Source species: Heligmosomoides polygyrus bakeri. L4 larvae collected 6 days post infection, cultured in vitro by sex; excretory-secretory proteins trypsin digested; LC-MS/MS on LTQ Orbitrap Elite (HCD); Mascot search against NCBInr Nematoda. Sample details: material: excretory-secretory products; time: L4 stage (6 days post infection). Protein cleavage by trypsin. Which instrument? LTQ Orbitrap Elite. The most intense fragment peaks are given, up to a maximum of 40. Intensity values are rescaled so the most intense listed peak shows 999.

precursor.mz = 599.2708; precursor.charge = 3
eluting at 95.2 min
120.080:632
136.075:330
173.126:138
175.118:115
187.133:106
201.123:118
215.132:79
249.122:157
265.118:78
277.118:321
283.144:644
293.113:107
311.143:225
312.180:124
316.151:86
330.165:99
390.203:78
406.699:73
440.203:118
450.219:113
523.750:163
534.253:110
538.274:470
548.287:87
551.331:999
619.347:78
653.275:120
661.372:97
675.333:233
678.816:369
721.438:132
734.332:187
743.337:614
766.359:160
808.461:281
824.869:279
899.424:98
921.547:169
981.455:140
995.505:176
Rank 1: FYEYFFSHHPEHR (99%)
Formula: C87H106N22O21; Calculated mass: 1794.7903 Da; Explained intensity: 56%; Bond coverage: 10 of 12; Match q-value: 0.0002; Species: Heligmosomoides polygyrus; Measured neutral mass: 1794.791 Da; Stretches of unproven order: Y4-F5, P10-E11
Annotation: 283.144 = a2 | 120.080 = immonium F | 743.337 = y11(2+) | 538.274 = y4 | 678.816 = y10(2+) | 136.075 = immonium Y | 824.869 = y12(2+) | 675.333 = y5 | 311.143 = b2 | 734.332 = y11-H2O(2+) | 523.750 = y8(2+) | 312.180 = y2 | 175.118 = y1 | 450.219 = y7(2+) | 293.113 = internal-YE | 899.424 = y7 | 265.118 = internal-YE-CO | 406.699 = y6(2+)